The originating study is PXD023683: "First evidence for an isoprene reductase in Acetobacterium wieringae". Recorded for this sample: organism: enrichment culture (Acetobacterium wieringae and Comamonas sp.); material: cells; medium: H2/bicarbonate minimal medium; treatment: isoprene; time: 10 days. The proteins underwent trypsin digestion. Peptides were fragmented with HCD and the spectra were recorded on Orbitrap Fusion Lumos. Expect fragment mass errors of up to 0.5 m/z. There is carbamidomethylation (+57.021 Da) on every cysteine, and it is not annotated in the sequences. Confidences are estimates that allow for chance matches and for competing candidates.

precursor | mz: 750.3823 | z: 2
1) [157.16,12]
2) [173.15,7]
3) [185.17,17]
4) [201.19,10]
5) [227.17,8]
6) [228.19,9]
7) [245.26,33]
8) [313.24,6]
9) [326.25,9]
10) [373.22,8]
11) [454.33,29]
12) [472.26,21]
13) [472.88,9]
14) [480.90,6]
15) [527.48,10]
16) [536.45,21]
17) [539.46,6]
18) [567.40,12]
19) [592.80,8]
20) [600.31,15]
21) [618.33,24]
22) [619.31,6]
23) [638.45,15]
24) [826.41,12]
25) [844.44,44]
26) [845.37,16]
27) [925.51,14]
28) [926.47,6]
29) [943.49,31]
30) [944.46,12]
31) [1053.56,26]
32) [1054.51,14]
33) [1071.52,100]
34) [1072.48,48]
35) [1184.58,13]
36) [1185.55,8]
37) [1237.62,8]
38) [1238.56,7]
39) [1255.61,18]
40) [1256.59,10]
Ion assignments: 245.26: y(2), 201.19: b(2), 373.22: b(4), 618.33: b(7), 844.44: b(9), 943.49: b(10), 1071.52: b(11), 1184.58: b(12), 1255.61: b(13), 227.17: y(2)-H2O, 228.19: y(2)-NH3, 539.46: y(5)-H2O, 638.45: y(6)-H2O, 600.31: b(7)-H2O, 826.41: b(9)-H2O, 925.51: b(10)-H2O, 1053.56: b(11)-H2O, 1237.62: b(13)-H2O, 173.15: a(2), 619.31: b(7) isotope, 845.37: b(9) isotope, 944.46: b(10) isotope, 1072.48: b(11) isotope, 1185.55: b(12) isotope, 1256.59: b(13) isotope
Putative IDs: {"AEGDTGSPEVQIALL": "near certain, 99%"}
Molecular formula: C64H106N16O25 | Calculated monoisotopic mass: 1498.7515 Da | Neutral mass: 1498.750 Da | Stretches of unproven order: A1-E2, G3-D4, T5-S7, P8-E9